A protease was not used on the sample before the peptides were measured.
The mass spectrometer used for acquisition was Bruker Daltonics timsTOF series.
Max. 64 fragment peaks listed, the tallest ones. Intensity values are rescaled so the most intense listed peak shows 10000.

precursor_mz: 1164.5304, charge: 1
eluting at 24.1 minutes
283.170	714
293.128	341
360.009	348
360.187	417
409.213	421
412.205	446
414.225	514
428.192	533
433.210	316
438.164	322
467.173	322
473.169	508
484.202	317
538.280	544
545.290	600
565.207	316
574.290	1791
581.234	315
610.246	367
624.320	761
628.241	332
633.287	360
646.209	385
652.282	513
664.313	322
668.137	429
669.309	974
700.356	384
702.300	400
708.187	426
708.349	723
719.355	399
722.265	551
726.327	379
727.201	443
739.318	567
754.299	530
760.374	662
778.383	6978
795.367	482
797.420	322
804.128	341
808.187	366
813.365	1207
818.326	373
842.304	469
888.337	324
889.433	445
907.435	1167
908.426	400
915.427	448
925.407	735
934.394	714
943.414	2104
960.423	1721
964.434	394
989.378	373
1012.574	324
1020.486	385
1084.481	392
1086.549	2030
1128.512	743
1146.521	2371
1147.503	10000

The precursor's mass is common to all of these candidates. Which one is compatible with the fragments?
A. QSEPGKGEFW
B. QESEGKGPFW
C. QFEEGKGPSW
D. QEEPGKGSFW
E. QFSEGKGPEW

D, that is, QEEPGKGSFW. In terms of matched b and y ions, the counts are 2 for A, 3 for B, 5 for C, 8 for D and 2 for E.

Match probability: 99%
Ions assigned:
ion	m/z
int(PGK)	283.170
b4	484.202
int(PGKGSF)	574.290
y5	624.320
b6-NH3	652.282
y6-NH3	664.313
b6	669.309
b7-H2O	708.349
b7	726.327
y7-H2O	760.374
y7	778.383
b8-H2O	795.367
b8	813.365
y8-H2O	889.433
y8	907.435
y8 M+1	908.426
b9-NH3	943.414
b9	960.423
precursor-H2O	1146.521
precursor-NH3	1147.503